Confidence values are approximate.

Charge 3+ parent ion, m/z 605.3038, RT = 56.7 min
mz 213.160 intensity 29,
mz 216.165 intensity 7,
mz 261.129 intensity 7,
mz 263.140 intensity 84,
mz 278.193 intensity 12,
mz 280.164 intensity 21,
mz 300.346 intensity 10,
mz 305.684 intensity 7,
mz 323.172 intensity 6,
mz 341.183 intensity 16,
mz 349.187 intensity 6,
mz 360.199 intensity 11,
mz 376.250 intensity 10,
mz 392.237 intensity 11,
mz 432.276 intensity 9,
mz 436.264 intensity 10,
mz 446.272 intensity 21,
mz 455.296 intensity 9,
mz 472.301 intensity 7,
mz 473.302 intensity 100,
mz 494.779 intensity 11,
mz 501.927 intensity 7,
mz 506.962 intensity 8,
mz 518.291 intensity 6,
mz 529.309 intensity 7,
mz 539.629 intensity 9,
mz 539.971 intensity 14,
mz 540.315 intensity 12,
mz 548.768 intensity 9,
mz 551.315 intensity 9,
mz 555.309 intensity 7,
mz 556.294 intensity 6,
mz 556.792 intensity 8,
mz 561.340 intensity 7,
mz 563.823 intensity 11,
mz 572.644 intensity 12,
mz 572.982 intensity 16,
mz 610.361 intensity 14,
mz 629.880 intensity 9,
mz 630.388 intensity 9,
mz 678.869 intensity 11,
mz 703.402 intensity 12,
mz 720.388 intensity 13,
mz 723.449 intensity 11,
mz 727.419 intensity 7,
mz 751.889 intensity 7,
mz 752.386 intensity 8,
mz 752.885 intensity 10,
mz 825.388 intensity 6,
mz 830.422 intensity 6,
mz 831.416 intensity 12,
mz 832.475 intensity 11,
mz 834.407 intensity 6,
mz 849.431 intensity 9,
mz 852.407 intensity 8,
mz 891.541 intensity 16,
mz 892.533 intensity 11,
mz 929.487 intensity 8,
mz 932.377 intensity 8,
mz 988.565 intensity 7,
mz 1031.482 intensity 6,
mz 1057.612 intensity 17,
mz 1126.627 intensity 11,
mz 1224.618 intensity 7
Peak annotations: 213.160 = b2; 305.684 = y5²⁺; 323.172 = internal-PPQ; 360.199 = b3; 376.250 = y3; 446.272 = y8²⁺; 455.296 = y4-H2O; 473.302 = y4; 529.309 = y10-H3PO4²⁺; 561.340 = b5-H3PO4; 572.644 = precursor-H3PO4³⁺; 572.982 = precursor-H3PO4³⁺ iso1; 610.361 = y5; 678.869 = y12-H3PO4²⁺; 723.449 = y6; 752.386 = y13-H3PO4²⁺; 752.885 = y13-H3PO4²⁺ iso1; 825.388 = b7-H3PO4; 891.541 = y8; 1057.612 = y10-H3PO4; 1224.618 = y11-H3PO4
Interpretation: VLM[Oxidation]K[Label:2H(4)]S[Phospho]PS[Phospho]PALHPPQK[Label:2H(4)]
How sure: 99%
Other possibilities: -
Chemical formula: C74H118[2H]8N20O26P2S; Calculated monoisotopic mass: 1812.8850 Da; Backbone bonds with an ion: 7 of 14; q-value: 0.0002; Observed mass: 1812.890 Da; Stretches of unproven order: V1-L2, K4-S7, P8-A9, P13-K15

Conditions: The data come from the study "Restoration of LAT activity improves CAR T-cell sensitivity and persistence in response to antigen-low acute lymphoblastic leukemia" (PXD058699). Organism of origin: Homo sapiens. Conditions of this sample: strain: Jurkat (CD22BBz CAR clone) co-incubated with NALM6; material: cells; time: 15 min co-incubation; extract: phosphopeptides (TiO2 and Fe-NTA enrichment); fraction: high pH fraction 11. The sample was digested using trypsin. Spectra from Q Exactive HF-X, fragmentation method HCD.